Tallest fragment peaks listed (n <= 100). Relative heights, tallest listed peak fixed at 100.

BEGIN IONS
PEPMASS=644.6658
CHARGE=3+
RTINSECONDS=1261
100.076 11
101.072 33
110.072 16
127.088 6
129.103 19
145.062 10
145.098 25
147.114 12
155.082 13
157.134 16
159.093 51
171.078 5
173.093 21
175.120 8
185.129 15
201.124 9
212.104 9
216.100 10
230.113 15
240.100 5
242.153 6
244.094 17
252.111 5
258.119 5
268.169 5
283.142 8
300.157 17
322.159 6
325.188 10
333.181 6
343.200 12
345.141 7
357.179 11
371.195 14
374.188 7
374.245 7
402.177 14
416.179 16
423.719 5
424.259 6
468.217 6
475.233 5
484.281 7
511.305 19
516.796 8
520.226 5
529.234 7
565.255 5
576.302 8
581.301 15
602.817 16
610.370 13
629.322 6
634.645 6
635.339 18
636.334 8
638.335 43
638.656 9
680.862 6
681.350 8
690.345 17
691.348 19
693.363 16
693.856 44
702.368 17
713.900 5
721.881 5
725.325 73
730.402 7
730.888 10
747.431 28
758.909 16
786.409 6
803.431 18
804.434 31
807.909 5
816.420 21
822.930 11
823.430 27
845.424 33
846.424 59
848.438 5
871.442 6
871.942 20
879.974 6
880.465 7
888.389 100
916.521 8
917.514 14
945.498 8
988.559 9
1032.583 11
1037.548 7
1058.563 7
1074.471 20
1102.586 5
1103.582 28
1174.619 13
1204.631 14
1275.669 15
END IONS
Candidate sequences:
* ATQDIQAGDWVHVHNLK	99%
Formula: C85H130N26O26; Calculated monoisotopic mass: 1930.9650 Da; Matched intensity: 40%; Source protein: SAF domain (DEACI_0051, A0A8S0Y4K8); Position in protein: 74-90; Organism: Acididesulfobacillus acetoxydans; Neutral mass: 1930.976 Da
Explained peaks:
| m/z | ion |
|---|---|
| 101.072 | Imm-Q |
| 110.072 | Imm-H |
| 129.103 | y1-H2O |
| 145.098 | a2 |
| 147.114 | y1 |
| 155.082 | b2-H2O |
| 159.093 | Imm-W |
| 173.093 | b2 |
| 244.094 | internal AGD |
| 283.142 | b3-H2O |
| 345.141 | internal TQD |
| 357.179 | internal QDI |
| 374.245 | y3 |
| 416.179 | b4 |
| 511.305 | y4 |
| 516.796 | y8++ |
| 602.817 | y10++ |
| 610.370 | y5 |
| 638.335 | y11++ |
| 638.656 | precursor-H2O+++ |
| 693.363 | y12-H2O++ |
| 693.856 | y12-NH3++ |
| 702.368 | y12++ |
| 730.402 | y6-NH3 |
| 747.431 | y6 |
| 758.909 | y13++ |
| 807.909 | y14-NH3++ |
| 816.420 | y14++ |
| 871.442 | y15-H2O++ |
| 871.942 | y15-NH3++ |
| 1032.583 | y8 |
| 1204.631 | y10 |
| 1275.669 | y11 |
Probably mixed in: IADALLNSGVADK, charge 2, m/z 643.85; its peaks: b2 185.129, b3 300.157, y3 333.181, b4 371.195, b5 484.281, y6 576.302, y7 690.345, y8 803.431, y9 916.521, y11 1102.586

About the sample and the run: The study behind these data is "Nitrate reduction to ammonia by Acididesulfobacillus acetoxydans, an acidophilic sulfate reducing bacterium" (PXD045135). Organism: Acididesulfobacillus acetoxydans. Enzyme: trypsin. The mass spectrometer used was Orbitrap Exploris 480, with HCD as the fragmentation method.